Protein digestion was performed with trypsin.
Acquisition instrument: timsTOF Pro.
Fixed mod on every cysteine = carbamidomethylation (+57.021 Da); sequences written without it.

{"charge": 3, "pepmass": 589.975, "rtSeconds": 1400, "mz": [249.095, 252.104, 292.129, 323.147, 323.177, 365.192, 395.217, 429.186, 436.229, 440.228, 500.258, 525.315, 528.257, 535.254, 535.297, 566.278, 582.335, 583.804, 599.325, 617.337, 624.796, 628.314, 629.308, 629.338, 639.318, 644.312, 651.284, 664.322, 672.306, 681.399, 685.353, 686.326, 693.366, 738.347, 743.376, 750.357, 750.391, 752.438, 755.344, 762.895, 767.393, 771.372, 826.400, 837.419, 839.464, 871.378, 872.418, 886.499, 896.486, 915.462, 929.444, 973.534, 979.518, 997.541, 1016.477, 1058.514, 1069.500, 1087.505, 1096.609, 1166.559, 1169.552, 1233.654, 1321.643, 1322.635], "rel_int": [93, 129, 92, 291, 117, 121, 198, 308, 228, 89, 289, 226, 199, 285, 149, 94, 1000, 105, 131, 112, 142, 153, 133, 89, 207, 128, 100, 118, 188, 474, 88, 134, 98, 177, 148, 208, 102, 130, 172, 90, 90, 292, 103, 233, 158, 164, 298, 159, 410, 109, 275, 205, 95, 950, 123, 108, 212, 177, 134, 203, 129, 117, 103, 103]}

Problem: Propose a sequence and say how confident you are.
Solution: SGVYQHVTGSAVGGHAIK - 99%

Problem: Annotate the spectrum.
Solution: 582.335 [y6] | 997.541 [y11] | 681.399 [y7] | 896.486 [y10] | 429.186 [int(YQH)] | 872.418 [b8] | 771.372 [b7] | 323.147 [int(GGHA)] | 535.254 [b5] | 929.444 [b9] | 525.315 [y5] | 1069.500 [b11-H2O] | 528.257 [int(VYQH)] | 672.306 [b6] | 1087.505 [b11] | 839.464 [y9] | 743.376 [a7] | 1096.609 [y12] | 752.438 [y8] | 1169.552 [b12-NH3] | 644.312 [a6] | 1016.477 [b10] | 365.192 [int(QHV)] | 1233.654 [y13] | 617.337 [y13++] | 979.518 [y11-H2O] | 292.129 [int(YQ)] | 762.895 [y15++] | 440.228 [y10-NH3++]

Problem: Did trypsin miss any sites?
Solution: Zero missed sites.